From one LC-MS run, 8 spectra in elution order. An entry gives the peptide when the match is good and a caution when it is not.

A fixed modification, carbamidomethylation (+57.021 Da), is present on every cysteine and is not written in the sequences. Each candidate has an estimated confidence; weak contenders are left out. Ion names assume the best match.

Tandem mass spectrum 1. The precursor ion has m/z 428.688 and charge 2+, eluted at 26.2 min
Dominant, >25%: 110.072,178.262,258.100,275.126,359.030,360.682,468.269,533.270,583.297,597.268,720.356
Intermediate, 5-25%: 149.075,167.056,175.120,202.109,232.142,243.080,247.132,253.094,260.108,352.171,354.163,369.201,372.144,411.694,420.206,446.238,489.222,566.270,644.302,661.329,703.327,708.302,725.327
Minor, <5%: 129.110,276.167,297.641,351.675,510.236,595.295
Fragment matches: y5-CH4SO+ at 533.270 | y5+ at 597.268 | y1+ at 175.120 | y6-CH4SO+ at 661.329 | y6-NH3+ at 708.302 | y6+ at 725.327 | b2-NH3+ at 243.080 | y6-H2O++ at 354.163 | b2+ at 260.108 | y4-CH4SO+ at 446.238 | y4+ at 510.236 | y2+ at 276.167
Top candidate: MQSSM(ox)TR
Confidence: probable, 90%
Competing matches: nothing close
Mods: oxidation on M5
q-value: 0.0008

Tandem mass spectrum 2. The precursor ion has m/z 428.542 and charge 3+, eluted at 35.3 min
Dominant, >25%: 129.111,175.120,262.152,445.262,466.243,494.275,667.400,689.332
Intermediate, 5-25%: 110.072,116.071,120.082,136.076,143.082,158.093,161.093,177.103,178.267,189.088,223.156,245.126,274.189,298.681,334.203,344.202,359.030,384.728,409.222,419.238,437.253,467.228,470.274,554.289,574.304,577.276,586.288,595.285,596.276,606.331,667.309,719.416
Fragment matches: y1+ at 175.120 | b4+ at 470.274 | y3+ at 467.228 | y1-NH3+ at 158.093 | y4+ at 596.276 | y5+ at 667.309 | Y immonium at 136.076
Top candidate: LRAEM(ox)AEYER
Confidence: probable, 90%
Competing matches: nothing close
Mods: oxidation on M5
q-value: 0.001

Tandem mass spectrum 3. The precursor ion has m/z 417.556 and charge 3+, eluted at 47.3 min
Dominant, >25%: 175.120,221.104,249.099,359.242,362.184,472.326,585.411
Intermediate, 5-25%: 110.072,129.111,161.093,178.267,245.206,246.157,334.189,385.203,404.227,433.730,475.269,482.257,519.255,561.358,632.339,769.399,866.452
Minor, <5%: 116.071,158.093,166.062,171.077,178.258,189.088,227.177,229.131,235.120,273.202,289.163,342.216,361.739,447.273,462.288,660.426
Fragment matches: y1+ at 175.120 | y8++ at 433.730 | y8+ at 866.452 | y6+ at 632.339 | y4+ at 404.227 | y5+ at 519.255 | H immonium at 110.072 | y7+ at 769.399 | a2+ at 161.093 | b2+ at 189.088 | y1-NH3+ at 158.093 | b2-H2O+ at 171.077
Top candidate: TSVPPHIDAGTR
Confidence: secure, 99%
Competing matches: nothing close
Mods: none
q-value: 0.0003

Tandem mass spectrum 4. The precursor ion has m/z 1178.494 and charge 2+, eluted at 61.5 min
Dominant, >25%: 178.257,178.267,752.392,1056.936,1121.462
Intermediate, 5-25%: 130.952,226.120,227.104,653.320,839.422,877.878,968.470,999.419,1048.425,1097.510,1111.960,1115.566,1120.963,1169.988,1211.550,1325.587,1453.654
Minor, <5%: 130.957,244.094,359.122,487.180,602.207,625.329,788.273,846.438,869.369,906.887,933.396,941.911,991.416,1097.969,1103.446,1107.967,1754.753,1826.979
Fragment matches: b20++ isotope at 1121.462 | b19++ at 1056.936 | b6+ at 752.392 | b20++ at 1120.963 | b5+ at 653.320 | b12+ at 1453.654 | p-NH3++ at 1169.988 | b9+ at 1097.510 | b19-NH3++ at 1048.425 | b10+ at 1211.550 | b18++ at 999.419 | b15++ at 877.878 | b20-H2O++ at 1111.960 | b7+ at 839.422 | b8+ at 968.470 | b11+ at 1325.587 | y2-H2O+ at 226.120 | y2-NH3+ at 227.104 | b15+ at 1754.753 | b17-NH3++ at 933.396 | internal EENN at 487.180 | b17++ at 941.911 | internal DDQ at 359.122 | internal EN at 244.094 | b15-NH3++ at 869.369 | a5+ at 625.329
Top candidate: HRDMIVSEENNQGEDGADDQP
Confidence: secure, 99%
Competing matches: nothing close
Mods: none
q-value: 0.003

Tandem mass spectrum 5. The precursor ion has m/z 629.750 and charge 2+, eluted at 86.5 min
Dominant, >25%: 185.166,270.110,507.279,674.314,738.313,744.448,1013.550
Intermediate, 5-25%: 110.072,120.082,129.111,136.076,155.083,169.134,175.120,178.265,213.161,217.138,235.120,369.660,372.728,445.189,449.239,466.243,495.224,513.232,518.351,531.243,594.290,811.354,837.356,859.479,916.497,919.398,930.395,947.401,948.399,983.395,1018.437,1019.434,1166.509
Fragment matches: y6+ at 738.313 | y6-CH4SO+ at 674.314 | y1+ at 175.120 | y9+ at 983.395 | y9-CH4SO+ at 919.398 | y6++ at 369.660
Top candidate: SGMGGMPM(ox)MGMR
Confidence: outside chance, 35%
Competing matches: SGMGGMPMM(ox)GMR (outside chance, 30%); SGMGGMPMMGM(ox)R (outside chance, 20%)
Too few site-determining ions to place the modification firmly.

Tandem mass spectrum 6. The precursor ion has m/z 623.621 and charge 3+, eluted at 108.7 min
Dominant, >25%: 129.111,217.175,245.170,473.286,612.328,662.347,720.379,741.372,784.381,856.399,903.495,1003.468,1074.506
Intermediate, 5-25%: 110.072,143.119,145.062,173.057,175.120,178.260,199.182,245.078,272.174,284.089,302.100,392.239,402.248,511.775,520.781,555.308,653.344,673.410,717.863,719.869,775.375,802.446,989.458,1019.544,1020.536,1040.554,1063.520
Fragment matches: y12++ at 662.347 | y5+ at 473.286 | y9+ at 903.495 | y14++ at 784.381 | y10+ at 1040.554 | y10++ at 520.781 | y4+ at 402.248 | y13-H2O++ at 717.863 | y1+ at 175.120 | b2+ at 173.057 | H immonium at 110.072 | b3+ at 302.100 | internal ED at 245.078 | y14-H2O++ at 775.375 | y8+ at 802.446 | y12-H2O++ at 653.344 | y10-H2O++ at 511.775 | a2+ at 145.062 | b3-H2O+ at 284.089
Top candidate: DGEDEPWHTESIAGGIR
Confidence: secure, 99%
Competing matches: nothing close
Mods: none
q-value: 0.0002

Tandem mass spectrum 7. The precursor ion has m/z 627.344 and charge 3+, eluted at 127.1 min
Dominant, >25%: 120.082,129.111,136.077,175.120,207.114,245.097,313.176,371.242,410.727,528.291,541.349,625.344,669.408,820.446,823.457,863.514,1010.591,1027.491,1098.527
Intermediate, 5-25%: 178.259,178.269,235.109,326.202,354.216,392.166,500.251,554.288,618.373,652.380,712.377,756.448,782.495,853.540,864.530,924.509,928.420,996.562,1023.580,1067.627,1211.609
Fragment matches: y5+ at 541.349 | b10+ at 1098.527 | y6+ at 669.408 | a2+ at 207.114 | Y immonium at 136.077 | y3+ at 371.242 | y1+ at 175.120 | b9+ at 1027.491 | y15++ at 823.457 | y7+ at 782.495 | b8+ at 928.420 | y12++ at 652.380 | b2+ at 235.109 | b11+ at 1211.609 | y10+ at 1067.627 | y3-NH3+ at 354.216
Top candidate: AYDQVVHDVAIQGLPVR
Confidence: secure, 99%
Competing matches: nothing close
Mods: none
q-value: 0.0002

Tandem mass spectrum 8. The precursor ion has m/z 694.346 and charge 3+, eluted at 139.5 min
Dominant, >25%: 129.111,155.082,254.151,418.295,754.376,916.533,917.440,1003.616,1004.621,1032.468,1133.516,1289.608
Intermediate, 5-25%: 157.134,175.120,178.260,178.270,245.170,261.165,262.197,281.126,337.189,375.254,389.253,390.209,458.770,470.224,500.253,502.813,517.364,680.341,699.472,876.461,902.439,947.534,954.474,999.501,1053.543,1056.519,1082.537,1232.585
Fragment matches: y9++ at 500.253 | y9+ at 999.501 | y10+ at 1056.519 | y1+ at 175.120 | y8+ at 902.439 | b7+ at 680.341 | b9-H2O+ at 876.461 | b11+ at 1082.537
Top candidate: HGGEVTVLTMGPPMAEDALR
Confidence: probable, 90%
Competing matches: nothing close
Mods: none
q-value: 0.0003

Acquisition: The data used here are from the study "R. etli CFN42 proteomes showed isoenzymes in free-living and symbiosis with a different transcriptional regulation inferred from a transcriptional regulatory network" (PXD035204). Species sampled: Rhizobium etli CFN 42. Experimental condition: strain: CFN42; material: bacteroids from root nodules; setting: symbiosis with Phaseolus vulgaris; time: 18 days post-inoculation. Digestion: trypsin. Instrument: LTQ; fragmentation: HCD.